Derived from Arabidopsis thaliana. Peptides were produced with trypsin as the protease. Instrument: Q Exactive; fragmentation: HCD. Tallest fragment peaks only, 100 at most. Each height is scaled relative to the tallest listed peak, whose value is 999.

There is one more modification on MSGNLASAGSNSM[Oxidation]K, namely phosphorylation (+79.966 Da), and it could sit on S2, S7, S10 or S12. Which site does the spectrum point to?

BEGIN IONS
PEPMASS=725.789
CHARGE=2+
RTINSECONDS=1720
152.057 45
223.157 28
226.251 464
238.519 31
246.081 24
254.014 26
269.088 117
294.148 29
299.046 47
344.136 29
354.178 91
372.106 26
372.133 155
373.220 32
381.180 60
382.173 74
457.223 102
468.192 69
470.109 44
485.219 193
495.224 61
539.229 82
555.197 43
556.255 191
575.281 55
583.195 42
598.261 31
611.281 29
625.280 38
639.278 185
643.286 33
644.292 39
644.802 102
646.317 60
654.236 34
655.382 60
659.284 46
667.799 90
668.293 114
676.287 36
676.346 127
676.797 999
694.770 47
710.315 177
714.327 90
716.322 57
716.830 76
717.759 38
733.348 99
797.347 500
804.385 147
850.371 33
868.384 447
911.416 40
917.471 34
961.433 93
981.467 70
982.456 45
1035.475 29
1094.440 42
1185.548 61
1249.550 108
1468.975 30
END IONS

Placement on S2 fits y8 at 797.347, y9 at 868.384 and y10 at 981.467; placement on S7 does not. Ion evidence (y6 at 639.278, y8 at 797.347 and y9 at 868.384) fits S2, not S10. When tested against y6 at 639.278, y8 at 797.347 and y9 at 868.384, the placement at S2 holds and the placement at S12 does not. Localized to S2: MS[Phospho]GNLASAGSNSM[Oxidation]K.

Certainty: high
Marked peaks: parent-H3PO4^2+ 676.797, y8 797.347, y9 868.384, b5-H3PO4 485.219, b6-H3PO4 556.255, y6 639.278, y7 710.315, b4-H3PO4 372.133, y9-CH4SO 804.385, y8-CH4SO 733.348, b8-H3PO4 714.327, y10 981.467, y4 495.224, y7-CH4SO 646.317, y3 381.180, y6-CH4SO 575.281, b2 299.046, b4 470.109, a5 555.197, b5 583.195, y10-CH4SO 917.471, b6 654.236, b7-H3PO4 643.286, y9-H2O 850.371, y2 294.148, y13-H3PO4^2+ 611.281